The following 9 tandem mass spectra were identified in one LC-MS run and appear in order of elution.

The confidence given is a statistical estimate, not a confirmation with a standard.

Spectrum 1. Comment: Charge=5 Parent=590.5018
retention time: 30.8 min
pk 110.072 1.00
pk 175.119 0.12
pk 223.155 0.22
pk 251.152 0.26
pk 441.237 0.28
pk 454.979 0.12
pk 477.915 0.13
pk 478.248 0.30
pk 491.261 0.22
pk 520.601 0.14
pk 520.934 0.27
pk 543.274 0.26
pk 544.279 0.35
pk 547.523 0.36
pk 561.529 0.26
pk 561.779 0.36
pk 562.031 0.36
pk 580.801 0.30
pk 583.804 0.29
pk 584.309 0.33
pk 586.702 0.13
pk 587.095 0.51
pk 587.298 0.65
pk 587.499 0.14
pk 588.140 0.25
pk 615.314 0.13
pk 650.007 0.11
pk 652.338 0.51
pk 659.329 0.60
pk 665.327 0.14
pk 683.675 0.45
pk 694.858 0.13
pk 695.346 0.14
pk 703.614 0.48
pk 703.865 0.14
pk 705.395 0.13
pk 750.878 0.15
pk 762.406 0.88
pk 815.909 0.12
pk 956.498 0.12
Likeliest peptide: HLQQRPSGYVHQQAPTYGHGLTSTQR with an M+1 precursor
Match confidence: probable
Peak labels:
110.072 imm H
762.406 y_7
659.329 y_12++
652.338 b_11++
683.675 b_18+++
544.279 b_14+++
584.309 b_10++ iso1
478.248 b_12+++ iso1
583.804 b_10++
441.237 y_8-H2O++
520.934 b_13+++ iso1
251.152 b_2
491.261 y_4
223.155 a_2
520.601 b_13+++
705.395 y_6
694.858 y_13++
477.915 b_12+++
586.702 precursor-H2O^5
175.119 y_1
956.498 y_9
815.909 b_14++

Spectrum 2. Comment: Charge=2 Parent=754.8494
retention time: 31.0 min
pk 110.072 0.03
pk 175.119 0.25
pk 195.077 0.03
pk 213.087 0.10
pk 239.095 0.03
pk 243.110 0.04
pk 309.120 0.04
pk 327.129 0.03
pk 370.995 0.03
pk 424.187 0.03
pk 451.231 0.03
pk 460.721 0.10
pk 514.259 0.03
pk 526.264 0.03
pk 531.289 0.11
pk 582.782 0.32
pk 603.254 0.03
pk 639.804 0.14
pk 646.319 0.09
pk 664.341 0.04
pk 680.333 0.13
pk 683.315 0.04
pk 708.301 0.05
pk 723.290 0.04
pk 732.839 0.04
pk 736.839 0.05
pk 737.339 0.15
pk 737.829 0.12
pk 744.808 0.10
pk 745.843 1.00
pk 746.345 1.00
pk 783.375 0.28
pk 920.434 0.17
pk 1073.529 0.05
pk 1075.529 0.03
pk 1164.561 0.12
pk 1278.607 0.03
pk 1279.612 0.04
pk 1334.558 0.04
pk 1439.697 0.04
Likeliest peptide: (ac)-TSNPFHHDQLDR
Match confidence: confident
Peak labels:
746.345 precursor-H2O++ iso1
745.843 precursor-H2O++
582.782 y_9++
783.375 y_6
175.119 y_1
920.434 y_7
639.804 y_10++
1164.561 y_9
531.289 y_4
213.087 b_2-H2O
460.721 y_7++
646.319 y_5
683.315 y_11++
1279.612 y_10 iso1
1278.607 y_10
327.129 b_3-H2O
424.187 b_4-H2O
110.072 imm H
514.259 y_4-NH3

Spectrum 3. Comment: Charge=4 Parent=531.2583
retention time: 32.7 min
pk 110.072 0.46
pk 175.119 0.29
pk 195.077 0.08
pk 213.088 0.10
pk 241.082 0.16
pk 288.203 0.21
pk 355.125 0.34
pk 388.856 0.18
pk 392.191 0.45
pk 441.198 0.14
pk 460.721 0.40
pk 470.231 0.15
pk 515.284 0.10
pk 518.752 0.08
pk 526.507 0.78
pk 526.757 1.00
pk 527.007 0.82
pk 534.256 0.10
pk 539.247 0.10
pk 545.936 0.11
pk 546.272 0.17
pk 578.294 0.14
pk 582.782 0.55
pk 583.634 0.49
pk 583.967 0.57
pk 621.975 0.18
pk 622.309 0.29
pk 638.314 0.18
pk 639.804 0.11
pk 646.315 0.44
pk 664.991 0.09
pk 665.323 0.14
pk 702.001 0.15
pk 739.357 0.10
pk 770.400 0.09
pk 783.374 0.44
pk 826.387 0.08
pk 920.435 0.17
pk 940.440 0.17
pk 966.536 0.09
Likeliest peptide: (ac)-QEDIKTSNPFHHDQLDR
Match confidence: probable
Peak labels:
526.757 precursor-H2O++++
527.007 precursor-H2O++++ iso1
582.782 y_9++
110.072 imm H
392.191 y_6++
783.374 y_6
646.315 y_5
460.721 y_7++
175.119 y_1
388.856 y_9+++
638.314 b_5-H2O
920.435 y_7
940.440 b_8-H2O
639.804 y_10++
534.256 y_8++
739.357 b_6-H2O
826.387 b_7-H2O

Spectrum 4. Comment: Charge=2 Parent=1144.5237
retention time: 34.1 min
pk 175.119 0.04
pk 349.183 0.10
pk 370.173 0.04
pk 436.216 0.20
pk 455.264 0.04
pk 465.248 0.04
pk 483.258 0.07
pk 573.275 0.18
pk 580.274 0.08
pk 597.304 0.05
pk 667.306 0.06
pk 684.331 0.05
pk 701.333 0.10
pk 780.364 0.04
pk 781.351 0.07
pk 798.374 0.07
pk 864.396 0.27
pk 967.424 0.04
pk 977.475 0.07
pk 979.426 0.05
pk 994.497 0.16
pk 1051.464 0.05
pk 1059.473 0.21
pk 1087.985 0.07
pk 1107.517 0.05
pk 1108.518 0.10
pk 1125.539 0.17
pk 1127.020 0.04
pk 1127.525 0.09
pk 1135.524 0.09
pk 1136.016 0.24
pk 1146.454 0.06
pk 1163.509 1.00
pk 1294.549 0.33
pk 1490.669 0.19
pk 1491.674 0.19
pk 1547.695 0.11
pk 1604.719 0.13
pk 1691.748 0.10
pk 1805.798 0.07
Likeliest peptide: LGPSGANSGGPVMPSDYQHSSSR
Match confidence: confident
Peak labels:
1163.509 y_10
1294.549 y_11
864.396 y_7
1136.016 precursor-NH3++
1059.473 y_21++
436.216 y_4
1491.674 y_13 iso1
1490.669 y_13
573.275 y_5
1125.539 b_13
994.497 b_12
1604.719 y_15
1547.695 y_14
1691.748 y_16
349.183 y_3
1108.518 b_13-NH3
701.333 y_6
1135.524 precursor-H2O++
580.274 b_7-NH3
483.258 b_6
781.351 b_10-NH3
1087.985 y_22++
798.374 b_10
1805.798 y_17
977.475 b_12-NH3
667.306 b_8-NH3
684.331 b_8
1107.517 b_13-H2O
979.426 y_8
597.304 b_7
780.364 b_10-H2O
175.119 y_1
455.264 a_6
465.248 b_6-H2O
967.424 y_19++

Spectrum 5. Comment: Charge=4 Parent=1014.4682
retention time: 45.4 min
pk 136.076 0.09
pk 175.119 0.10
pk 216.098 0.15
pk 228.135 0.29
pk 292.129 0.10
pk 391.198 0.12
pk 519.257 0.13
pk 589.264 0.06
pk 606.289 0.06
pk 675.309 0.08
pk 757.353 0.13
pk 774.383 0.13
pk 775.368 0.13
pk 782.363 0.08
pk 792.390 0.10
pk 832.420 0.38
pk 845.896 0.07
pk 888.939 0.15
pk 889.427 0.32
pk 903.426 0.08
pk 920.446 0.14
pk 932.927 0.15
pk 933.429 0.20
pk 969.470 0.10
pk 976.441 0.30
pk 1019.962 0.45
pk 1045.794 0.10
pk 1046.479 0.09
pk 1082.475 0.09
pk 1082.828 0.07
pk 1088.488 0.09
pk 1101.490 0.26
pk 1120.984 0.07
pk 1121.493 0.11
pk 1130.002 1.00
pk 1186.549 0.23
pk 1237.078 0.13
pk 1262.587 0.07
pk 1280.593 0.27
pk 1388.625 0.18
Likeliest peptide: LNYQSSVQGSSQSQSTLGYSSSSQQSSQYHPSHQAHR with an M+1 precursor
Match confidence: probable
Peak labels:
1130.002 y_20++
1019.962 y_18++
832.420 y_7
976.441 y_17++
228.135 b_2
1280.593 y_23++
1101.490 y_19++
1186.549 y_21++
933.429 y_16++ iso1
216.098 int(QS)
932.927 y_16++
920.446 b_8
519.257 b_4
775.368 b_7-NH3
774.383 b_7-H2O
1237.078 y_22++
391.198 b_3
1121.493 y_20-NH3++
792.390 b_7
969.470 y_8
175.119 y_1
292.129 int(YQ)
136.076 imm Y
675.309 b_6-H2O
903.426 b_8-NH3
845.896 y_14++
589.264 b_5-NH3
606.289 b_5

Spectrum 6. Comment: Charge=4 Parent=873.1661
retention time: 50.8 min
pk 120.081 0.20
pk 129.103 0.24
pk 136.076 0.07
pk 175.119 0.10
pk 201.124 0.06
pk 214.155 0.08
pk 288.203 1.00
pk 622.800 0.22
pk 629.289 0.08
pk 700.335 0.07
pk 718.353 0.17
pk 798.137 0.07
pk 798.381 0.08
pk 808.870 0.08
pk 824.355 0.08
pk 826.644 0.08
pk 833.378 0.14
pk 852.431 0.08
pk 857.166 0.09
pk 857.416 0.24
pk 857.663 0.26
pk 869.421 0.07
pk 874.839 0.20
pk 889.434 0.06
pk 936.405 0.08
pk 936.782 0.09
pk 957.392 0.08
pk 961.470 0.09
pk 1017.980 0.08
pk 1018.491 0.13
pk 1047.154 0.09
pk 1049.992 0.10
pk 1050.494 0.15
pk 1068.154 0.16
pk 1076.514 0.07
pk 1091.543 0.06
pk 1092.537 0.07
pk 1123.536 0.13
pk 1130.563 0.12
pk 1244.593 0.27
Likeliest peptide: TSNPFHHDQLDRIFSVM(ox)GFPADKDWEDIR
Match confidence: probable
Peak labels:
288.203 y_2
1244.593 y_10
857.663 precursor-CH4SO++++ iso2
857.416 precursor-CH4SO++++ iso1
622.800 y_10++
120.081 imm F
718.353 y_5
1068.154 b_27+++
1050.494 b_18++ iso1
833.378 y_6
1123.536 b_19++
1049.992 b_18++
175.119 y_1
961.470 y_7
857.166 precursor-CH4SO++++
936.405 b_8
1076.514 y_8
700.335 b_18+++
889.434 b_15-H2O++

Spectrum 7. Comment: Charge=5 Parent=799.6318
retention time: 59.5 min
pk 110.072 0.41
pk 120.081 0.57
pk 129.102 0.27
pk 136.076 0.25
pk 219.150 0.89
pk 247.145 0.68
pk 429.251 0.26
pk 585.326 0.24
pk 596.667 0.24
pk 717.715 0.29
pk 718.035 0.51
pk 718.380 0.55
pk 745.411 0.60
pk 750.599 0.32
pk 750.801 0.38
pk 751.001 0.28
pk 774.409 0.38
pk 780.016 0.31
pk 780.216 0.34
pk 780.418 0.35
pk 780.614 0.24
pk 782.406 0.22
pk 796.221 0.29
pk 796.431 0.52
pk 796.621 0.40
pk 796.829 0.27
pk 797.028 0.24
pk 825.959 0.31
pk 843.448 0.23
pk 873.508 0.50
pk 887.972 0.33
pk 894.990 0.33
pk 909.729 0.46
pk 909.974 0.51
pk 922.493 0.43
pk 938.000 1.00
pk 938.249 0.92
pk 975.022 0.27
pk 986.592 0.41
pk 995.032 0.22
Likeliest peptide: VFLSHSDRKVWLLFDYAEHDLWHIIKFHRASK
Match confidence: probable
Peak labels:
219.150 a_2
247.145 b_2
745.411 y_6
120.081 imm F
873.508 y_7
922.493 b_15++
986.592 y_8
110.072 imm H
825.959 y_13++
717.715 y_17+++
796.221 precursor-NH3^5
129.102 y_1-H2O
429.251 b_4-H2O
136.076 imm Y
585.326 b_10++
596.667 y_14+++
995.032 b_16-H2O++

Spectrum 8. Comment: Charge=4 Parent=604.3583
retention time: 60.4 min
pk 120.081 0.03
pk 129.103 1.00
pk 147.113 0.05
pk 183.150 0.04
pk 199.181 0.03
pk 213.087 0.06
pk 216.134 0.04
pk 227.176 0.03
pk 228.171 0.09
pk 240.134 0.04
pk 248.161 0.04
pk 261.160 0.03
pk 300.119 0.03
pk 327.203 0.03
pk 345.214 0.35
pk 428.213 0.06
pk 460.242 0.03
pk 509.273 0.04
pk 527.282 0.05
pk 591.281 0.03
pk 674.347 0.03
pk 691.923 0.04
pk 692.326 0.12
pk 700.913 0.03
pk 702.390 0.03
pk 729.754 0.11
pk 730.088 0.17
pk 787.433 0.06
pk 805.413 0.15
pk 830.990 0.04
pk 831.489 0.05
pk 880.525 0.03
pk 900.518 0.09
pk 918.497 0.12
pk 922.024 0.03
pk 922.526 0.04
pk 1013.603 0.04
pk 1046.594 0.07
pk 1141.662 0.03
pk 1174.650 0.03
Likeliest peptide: VKPDSKVFLLLQKLLTMDPTK
Match confidence: confident
Peak labels:
129.103 y_1-H2O
345.214 y_3
730.088 y_19+++ iso1
805.413 y_7
918.497 y_8
692.326 y_6
729.754 y_19+++
228.171 b_2
1046.594 y_9
428.213 int(KPDS)
213.087 int(PD)
147.113 y_1
527.282 b_5
831.489 y_14++ iso1
216.134 int(SK)
509.273 b_5-H2O
248.161 y_2
830.990 y_14++
300.119 int(PDS)
1174.650 y_10
700.913 y_12++
227.176 int(LL)
880.525 y_15++
460.242 y_4
120.081 imm F
591.281 y_5
674.347 int(PDSKVF)
327.203 y_3-H2O
199.181 int(LL-CO)
261.160 int(FL)

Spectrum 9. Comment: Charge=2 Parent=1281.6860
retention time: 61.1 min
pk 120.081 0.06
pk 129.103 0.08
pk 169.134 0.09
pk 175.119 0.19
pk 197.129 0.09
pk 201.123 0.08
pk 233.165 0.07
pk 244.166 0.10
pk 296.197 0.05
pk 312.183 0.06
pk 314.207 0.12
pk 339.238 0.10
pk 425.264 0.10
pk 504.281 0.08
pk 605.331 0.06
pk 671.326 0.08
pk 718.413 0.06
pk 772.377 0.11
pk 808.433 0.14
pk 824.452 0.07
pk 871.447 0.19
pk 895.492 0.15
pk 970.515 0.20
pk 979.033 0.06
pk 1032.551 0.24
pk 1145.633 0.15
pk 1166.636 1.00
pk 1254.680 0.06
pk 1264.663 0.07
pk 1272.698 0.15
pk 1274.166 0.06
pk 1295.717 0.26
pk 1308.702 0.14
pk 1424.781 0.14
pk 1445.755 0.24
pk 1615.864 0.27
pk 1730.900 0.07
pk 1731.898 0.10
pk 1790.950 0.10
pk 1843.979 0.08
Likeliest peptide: SLLYQILDGIHYLHANWVLHR with an M+1 precursor
Match confidence: probable
Peak labels:
1615.864 y_13
1445.755 y_11
1032.551 y_8
970.515 y_16-NH3++
175.119 y_1
895.492 y_7
1145.633 y_9
1272.698 precursor-NH3++
808.433 y_13++
1308.702 y_10
314.207 b_3
425.264 y_3
1731.898 y_14 iso1
201.123 b_2
1843.979 y_15
824.452 y_6
1730.900 y_14
312.183 y_2
718.413 b_6
979.033 y_16++
605.331 b_5
296.197 b_3-H2O

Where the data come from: The sample was prepared from Homo sapiens. Digest: trypsin. Fragmentation | HCD.